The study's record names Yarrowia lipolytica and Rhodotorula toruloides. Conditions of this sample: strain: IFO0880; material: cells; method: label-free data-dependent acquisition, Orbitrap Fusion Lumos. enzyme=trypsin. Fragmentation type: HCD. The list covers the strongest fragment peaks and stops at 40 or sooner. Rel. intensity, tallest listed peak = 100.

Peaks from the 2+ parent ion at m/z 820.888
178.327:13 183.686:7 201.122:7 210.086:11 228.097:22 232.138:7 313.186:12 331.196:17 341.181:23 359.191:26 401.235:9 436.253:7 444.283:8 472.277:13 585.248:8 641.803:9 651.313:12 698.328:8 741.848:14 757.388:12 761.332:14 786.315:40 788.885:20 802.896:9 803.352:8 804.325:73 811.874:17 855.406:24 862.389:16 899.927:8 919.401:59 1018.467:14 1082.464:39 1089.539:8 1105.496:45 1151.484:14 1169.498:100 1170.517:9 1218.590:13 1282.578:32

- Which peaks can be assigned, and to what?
  - y11, 1169.498
- y9, 919.401
- y11-CH4SO, 1105.496
- y10, 1082.464
- y12, 1282.578
- b4, 359.191
- y9-CH4SO, 855.406
- b4-H2O, 341.181
- b3-H2O, 228.097
- precursor-CH4SO 2+, 788.885
- precursor-H2O 2+, 811.874
- a4, 331.196
- y8, 862.389
- y10-CH4SO, 1018.467
- y14 2+, 741.848
- y7, 761.332
- y11-H2O, 1151.484
- b5, 472.277
- y12 2+, 641.803
- int(SSLI), 401.235
- a5, 444.283
- y11 2+, 585.248
- y13 2+, 698.328
- y2, 232.138
- int(SL), 201.122

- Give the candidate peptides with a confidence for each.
  ASSLISYGTGSTM(ox)HGR
Match probability: 99%
Not ruled out: none close

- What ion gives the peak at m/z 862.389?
  Ion y8 is the peak at m/z 862.389: the last 8 residues (TGSTMHGR), charge 1+.